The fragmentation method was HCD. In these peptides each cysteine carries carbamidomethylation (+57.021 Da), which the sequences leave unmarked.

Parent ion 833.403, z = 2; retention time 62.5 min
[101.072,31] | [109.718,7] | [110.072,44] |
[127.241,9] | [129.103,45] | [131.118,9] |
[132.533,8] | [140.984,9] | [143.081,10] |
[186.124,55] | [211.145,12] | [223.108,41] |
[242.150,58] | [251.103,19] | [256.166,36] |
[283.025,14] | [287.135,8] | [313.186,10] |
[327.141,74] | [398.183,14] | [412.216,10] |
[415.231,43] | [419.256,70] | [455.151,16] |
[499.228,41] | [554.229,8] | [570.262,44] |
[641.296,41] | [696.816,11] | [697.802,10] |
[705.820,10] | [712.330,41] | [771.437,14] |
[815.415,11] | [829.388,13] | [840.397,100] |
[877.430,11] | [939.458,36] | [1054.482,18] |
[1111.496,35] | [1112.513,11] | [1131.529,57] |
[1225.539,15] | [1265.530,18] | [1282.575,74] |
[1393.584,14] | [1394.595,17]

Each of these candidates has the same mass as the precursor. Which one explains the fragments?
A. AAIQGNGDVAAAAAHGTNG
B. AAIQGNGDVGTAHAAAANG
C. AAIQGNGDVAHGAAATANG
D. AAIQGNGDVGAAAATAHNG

D: AAIQGNGDVGAAAATAHNG.

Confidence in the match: secure
Fragment annotation: 101.07: imm. Q; 110.07: imm. H; 143.08: b2; 242.15: internal IQ; 256.17: b3; 313.19: internal AIQ; 327.14: y3; 398.18: y4; 499.23: y5; 570.26: y6; 641.30: y7; 696.82: y16-H2O^2+; 705.82: y16^2+; 712.33: y8; 840.40: y10; 939.46: y11; 1054.48: y12; 1111.50: y13; 1225.54: y14; 1265.53: y15-NH3; 1282.58: y15; 1393.58: y16-NH3; 1394.60: y16-NH3 M+1